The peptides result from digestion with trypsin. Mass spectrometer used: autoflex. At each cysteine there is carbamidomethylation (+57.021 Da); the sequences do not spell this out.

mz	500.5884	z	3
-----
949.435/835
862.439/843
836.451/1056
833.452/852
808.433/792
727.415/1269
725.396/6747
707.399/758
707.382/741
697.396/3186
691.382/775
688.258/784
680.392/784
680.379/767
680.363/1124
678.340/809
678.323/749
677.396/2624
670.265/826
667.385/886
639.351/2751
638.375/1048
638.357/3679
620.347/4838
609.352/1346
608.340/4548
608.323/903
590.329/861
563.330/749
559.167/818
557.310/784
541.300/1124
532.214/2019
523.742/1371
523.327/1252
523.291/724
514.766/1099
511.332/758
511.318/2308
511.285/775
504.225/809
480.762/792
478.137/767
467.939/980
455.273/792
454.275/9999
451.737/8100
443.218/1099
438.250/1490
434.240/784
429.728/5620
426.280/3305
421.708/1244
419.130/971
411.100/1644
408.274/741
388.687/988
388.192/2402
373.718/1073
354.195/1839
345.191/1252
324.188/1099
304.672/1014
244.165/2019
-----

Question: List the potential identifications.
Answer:
* RPSLPSSPS(+79.97)PGLPK [near certain]

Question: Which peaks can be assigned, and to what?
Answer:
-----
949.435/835 y9
862.439/843 unknown
836.451/1056 unknown
833.452/852 unknown
808.433/792 unknown
727.415/1269 unknown
725.396/6747 b7
707.399/758 unknown
707.382/741 b7-H2O
697.396/3186 a7
691.382/775 unknown
688.258/784 unknown
680.392/784 unknown
680.379/767 unknown
680.363/1124 unknown
678.340/809 unknown
678.323/749 y6
677.396/2624 y7-H3PO4
670.265/826 unknown
667.385/886 unknown
639.351/2751 unknown
638.375/1048 unknown
638.357/3679 b6
620.347/4838 b6-H2O
609.352/1346 unknown
608.340/4548 unknown
608.323/903 unknown
590.329/861 unknown
563.330/749 unknown
559.167/818 unknown
557.310/784 unknown
541.300/1124 unknown
532.214/2019 int. PS(+79.97)PGL
523.742/1371 y10^2
523.327/1252 unknown
523.291/724 unknown
514.766/1099 unknown
511.332/758 unknown
511.318/2308 y5
511.285/775 unknown
504.225/809 unknown
480.762/792 unknown
478.137/767 unknown
467.939/980 prec-H3PO4^3
455.273/792 unknown
454.275/9999 b4
451.737/8100 unknown
443.218/1099 unknown
438.250/1490 unknown
434.240/784 unknown
429.728/5620 unknown
426.280/3305 a4
421.708/1244 unknown
419.130/971 int. PS(+79.97)PG
411.100/1644 unknown
408.274/741 unknown
388.687/988 unknown
388.192/2402 y7^2
373.718/1073 unknown
354.195/1839 b7-H2O^2
345.191/1252 unknown
324.188/1099 unknown
304.672/1014 unknown
244.165/2019 y2
-----

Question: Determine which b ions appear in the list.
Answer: b4, b6 and b7.